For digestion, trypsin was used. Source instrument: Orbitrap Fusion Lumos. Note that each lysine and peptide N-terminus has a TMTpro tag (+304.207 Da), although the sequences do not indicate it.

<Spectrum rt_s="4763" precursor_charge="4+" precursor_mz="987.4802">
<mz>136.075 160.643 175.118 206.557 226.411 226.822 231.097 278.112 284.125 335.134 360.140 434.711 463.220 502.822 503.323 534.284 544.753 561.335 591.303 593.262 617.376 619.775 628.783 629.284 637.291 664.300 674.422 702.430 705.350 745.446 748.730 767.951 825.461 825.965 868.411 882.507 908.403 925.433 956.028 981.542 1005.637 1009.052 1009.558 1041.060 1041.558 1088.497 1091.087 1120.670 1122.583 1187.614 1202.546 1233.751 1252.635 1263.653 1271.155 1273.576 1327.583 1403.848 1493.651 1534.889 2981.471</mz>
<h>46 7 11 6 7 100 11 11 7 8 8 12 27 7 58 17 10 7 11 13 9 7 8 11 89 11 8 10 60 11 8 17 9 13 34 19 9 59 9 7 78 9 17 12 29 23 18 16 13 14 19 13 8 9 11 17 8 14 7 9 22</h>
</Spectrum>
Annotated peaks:
y1: 175.12
y6: 1005.64
y6^2: 503.32
y7: 1120.67
y8: 1233.75
y8^2: 617.38
y10: 1403.85
y10^2: 702.43
y11: 1534.89
y11^2: 767.95
y12^2: 825.46
y16^2: 1041.06
y17^2: 1122.58
y17^3: 748.73
b3: 534.28
b4: 591.30
b5: 705.35
b6: 868.41
b7: 925.43
b8: 1088.50
b9: 1202.55
b10: 1273.58
y16-CH4SO^2: 1009.05
b7-NH3: 908.40
b11-NH3: 1327.58
int(TE): 231.10
int(NY): 278.11
int(GNY): 335.13
int(TEE): 360.14
imm(Y): 136.08
y12^2 13C: 825.97
y16-CH4SO^2 13C: 1009.56
y16^2 13C: 1041.56
Sequence: GGDGNYGYNAATEEYGNM[Oxidation]IDMGILDPTKVTR
Est. probability: 99%
Mods: oxidation on M18
Chemical formula: C157[13C]14H266N40[15N]4O58S2
Monoisotopic mass: 3945.9010 Da
Precursor error: -2.4 ppm
Matched intensity: 59%
Measured neutral mass: 3945.892 Da